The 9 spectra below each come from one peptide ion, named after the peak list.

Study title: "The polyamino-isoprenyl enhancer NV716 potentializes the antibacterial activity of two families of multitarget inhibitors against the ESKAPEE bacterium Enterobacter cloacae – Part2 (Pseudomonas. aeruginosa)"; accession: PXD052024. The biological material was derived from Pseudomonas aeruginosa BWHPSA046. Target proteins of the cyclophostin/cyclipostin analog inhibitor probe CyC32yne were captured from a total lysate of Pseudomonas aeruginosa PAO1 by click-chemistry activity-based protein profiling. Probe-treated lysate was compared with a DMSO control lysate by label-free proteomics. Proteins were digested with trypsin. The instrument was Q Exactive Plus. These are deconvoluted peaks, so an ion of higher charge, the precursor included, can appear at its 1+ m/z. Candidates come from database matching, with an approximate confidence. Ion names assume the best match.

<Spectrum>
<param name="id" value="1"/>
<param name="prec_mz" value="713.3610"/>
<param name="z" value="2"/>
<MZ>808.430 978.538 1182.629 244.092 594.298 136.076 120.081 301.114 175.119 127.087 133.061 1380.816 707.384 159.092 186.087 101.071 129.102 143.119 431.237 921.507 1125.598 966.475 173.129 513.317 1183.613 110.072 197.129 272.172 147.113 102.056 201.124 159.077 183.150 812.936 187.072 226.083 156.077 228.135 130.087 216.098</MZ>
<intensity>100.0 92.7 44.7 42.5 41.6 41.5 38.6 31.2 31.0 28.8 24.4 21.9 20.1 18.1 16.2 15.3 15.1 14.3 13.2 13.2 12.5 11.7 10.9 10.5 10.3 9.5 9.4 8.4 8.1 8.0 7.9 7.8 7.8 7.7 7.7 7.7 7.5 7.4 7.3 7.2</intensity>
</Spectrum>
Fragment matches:
175.119	y1 +R
431.237	y4 +AGQ
594.298	y5 +Y
707.384	y6 +L
808.430	y7 +T
921.507	y8 +I
978.538	y9 +G
1125.598	y10 +F
1182.629	y11 +G
244.092	b2 +DQ
301.114	b3 +G
226.083	b2-18
216.098	a2
186.087	int QG
101.071	imm. Q
120.081	imm. F
136.076	imm. Y
Candidate: DQGFGITLYAGQR - 0.99
Calculated mass: 1424.7048 Da; Mass error: +1.8 ppm; Matched intensity: 68%; Observed mass: 1424.707 Da

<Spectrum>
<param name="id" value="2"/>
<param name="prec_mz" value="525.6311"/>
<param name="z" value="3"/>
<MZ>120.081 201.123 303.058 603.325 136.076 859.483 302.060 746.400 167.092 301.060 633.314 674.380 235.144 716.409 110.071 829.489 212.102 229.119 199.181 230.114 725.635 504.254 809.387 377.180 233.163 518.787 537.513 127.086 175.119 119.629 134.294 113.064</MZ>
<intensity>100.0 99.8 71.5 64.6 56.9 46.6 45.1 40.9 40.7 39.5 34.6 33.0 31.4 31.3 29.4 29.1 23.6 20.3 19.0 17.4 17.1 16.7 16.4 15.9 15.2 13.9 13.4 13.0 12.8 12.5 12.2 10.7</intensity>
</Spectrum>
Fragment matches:
633.314	y5
746.400	y6 +L
859.483	y7 +L
504.254	b4
603.325	b5 +V
716.409	b6 +I
829.489	b7 +L
136.076	imm. Y
Candidate: RPYSVILLDEIEK - 0.90
Calculated mass: 1573.8716 Da; Mass error: -0.1 ppm; Matched intensity: 31%; Observed mass: 1573.871 Da

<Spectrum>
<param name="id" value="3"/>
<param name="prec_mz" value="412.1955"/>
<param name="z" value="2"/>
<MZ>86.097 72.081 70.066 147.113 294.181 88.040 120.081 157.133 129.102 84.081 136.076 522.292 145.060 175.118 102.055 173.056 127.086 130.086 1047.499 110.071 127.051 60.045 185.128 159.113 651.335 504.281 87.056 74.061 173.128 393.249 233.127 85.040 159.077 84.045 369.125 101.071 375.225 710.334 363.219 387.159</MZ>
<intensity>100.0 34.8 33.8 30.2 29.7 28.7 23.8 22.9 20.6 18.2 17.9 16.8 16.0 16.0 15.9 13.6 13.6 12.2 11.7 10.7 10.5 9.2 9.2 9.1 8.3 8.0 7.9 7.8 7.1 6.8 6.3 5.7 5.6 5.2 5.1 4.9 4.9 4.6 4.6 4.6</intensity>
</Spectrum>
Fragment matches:
147.113	y1 +K
294.181	y2 +F
393.249	y3 +V
522.292	y4 +E
651.335	y5 +E
173.056	b2 +DG
129.102	y1-18
130.086	y1-17
504.281	y4-18
88.040	a1
145.060	a2
72.081	imm. V
84.045	imm. E-18
84.081	imm. K-17
102.055	imm. E
120.081	imm. F
Candidate: DGEEVFK - 0.98
Calculated mass: 822.3759 Da; Mass error: +0.6 ppm; Matched intensity: 46%; Observed mass: 822.376 Da

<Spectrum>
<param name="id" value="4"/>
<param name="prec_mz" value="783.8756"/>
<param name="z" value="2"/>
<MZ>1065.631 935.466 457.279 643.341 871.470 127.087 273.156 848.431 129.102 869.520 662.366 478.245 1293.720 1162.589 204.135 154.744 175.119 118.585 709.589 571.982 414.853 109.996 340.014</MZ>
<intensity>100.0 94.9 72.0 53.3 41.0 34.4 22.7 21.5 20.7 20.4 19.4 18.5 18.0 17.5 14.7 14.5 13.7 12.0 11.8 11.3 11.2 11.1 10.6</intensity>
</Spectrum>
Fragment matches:
175.119	y1 +R
478.245	y4 +GM[+15.9949]V
662.366	y6 +AI
848.431	y8 +AD
935.466	y9 +S
1162.589	y11 +NL
871.470	y9-64
Candidate: TDSTNLSADAIGM[+15.9949]VR - 0.90
Calculated mass: 1565.7355 Da; Mass error: +0.7 ppm; Matched intensity: 34%; Observed mass: 1565.737 Da

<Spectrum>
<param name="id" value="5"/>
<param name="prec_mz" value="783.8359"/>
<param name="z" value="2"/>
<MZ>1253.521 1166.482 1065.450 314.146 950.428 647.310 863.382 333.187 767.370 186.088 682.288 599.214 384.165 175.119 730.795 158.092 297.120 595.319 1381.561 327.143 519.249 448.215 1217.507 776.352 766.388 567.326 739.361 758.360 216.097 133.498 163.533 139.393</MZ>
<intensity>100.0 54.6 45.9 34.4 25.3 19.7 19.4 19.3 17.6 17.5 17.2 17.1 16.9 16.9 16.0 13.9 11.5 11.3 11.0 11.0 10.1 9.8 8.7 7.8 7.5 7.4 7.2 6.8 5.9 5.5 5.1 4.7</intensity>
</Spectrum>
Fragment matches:
175.119	y1 +R
333.187	y3 +SA
448.215	y4 +D
519.249	y5 +A
647.310	y6 +Q
776.352	y7 +E
863.382	y8 +S
950.428	y9 +S
1065.450	y10 +D
1166.482	y11 +T
1253.521	y12 +S
1381.561	y13 +Q
186.088	b2 +NA
314.146	b3 +Q
682.288	y13-18(2+)
297.120	b3-17
158.092	a2
216.097	int QS
Candidate: NAQSTDSSEQADSAR - 0.99
Calculated mass: 1565.6554 Da; Mass error: +1.2 ppm; Matched intensity: 76%; Observed mass: 1565.657 Da

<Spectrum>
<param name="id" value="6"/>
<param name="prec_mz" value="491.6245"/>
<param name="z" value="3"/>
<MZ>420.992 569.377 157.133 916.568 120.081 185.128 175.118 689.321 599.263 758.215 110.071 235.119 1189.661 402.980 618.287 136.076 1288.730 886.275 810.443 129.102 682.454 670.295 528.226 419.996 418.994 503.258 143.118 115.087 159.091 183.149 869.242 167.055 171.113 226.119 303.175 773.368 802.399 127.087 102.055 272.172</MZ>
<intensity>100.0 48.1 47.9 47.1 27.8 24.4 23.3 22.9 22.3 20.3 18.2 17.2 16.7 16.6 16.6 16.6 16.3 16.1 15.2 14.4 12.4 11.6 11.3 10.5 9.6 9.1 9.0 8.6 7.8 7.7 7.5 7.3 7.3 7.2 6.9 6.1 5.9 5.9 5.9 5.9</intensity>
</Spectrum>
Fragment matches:
175.118	y1 +R
569.377	y5
682.454	y6 +L
916.568	y8 +PH
1189.661	y11 +ASD
1288.730	y12 +V
185.128	b2 +AI
157.133	a2
110.071	imm. H
Candidate: AIVASDPHLPLLAR - 0.90
Calculated mass: 1471.8511 Da; Mass error: +0.4 ppm; Matched intensity: 36%; Observed mass: 1471.852 Da

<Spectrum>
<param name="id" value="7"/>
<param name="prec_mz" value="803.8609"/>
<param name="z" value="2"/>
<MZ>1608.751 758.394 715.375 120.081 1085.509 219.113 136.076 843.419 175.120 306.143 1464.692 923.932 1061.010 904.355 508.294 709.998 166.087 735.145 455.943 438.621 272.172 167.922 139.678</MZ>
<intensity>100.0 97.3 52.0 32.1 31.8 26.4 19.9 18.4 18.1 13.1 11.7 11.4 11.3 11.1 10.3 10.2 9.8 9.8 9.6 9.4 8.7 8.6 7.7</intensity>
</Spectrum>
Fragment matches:
175.120	y1 +R
272.172	y2 +P
758.394	y6
1085.509	y9 +PDD
219.113	b2 +FA
306.143	b3 +S
120.081	imm. F
Candidate: FASESPDDPQNFPR - 0.90
Calculated mass: 1605.7059 Da; Mass error: +0.8 ppm; Matched intensity: 42%; Observed mass: 1605.707 Da

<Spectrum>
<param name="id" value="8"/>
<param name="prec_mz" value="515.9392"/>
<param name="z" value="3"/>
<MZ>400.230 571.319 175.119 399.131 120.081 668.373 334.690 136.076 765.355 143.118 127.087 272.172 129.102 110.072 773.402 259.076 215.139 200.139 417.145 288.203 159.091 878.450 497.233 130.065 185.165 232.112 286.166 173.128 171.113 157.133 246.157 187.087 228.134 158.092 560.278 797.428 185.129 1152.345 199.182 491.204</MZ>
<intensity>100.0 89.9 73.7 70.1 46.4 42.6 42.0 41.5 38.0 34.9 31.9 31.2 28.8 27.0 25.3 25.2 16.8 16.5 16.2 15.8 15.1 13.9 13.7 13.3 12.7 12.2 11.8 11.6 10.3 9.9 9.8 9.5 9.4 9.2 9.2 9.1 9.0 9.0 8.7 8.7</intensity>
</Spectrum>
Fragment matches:
175.119	y1 +R
246.157	y2 +A
571.319	y5 +PEV
286.166	y5(2+)
668.373	y6 +P
334.690	y6(2+)
765.355	b7
158.092	y1-17
773.402	parent(2+)
110.072	imm. H
Candidate: VNDHLGELPPEVAR - 0.90
Calculated mass: 1544.7947 Da; Mass error: +0.7 ppm; Matched intensity: 36%; Observed mass: 1544.796 Da

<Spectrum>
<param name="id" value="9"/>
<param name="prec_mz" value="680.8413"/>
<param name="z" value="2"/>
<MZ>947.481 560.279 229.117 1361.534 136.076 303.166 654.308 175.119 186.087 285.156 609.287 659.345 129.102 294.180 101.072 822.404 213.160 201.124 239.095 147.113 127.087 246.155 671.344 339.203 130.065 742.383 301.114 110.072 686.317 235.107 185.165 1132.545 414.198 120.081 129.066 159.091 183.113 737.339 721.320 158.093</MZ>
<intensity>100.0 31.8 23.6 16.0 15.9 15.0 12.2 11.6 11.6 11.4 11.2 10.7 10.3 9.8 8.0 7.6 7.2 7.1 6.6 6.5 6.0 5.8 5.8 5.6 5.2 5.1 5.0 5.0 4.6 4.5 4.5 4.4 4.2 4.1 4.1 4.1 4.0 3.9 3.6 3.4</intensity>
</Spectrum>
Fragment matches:
147.113	y1 +K
294.180	y2 +F
609.287	y5 +AED
737.339	y6 +Q
947.481	y8 +PL
229.117	b2 +LD
414.198	b4 +GQ
129.102	y1-18
201.124	a2
158.093	int GQ-28
186.087	int GQ
301.114	int DGQ
339.203	int QPL
654.308	int PLQAED
101.072	imm. Q
120.081	imm. F
Candidate: LDGQPLQAEDFK - 0.99
Calculated mass: 1359.6670 Da; Mass error: +0.7 ppm; Matched intensity: 53%; Observed mass: 1359.668 Da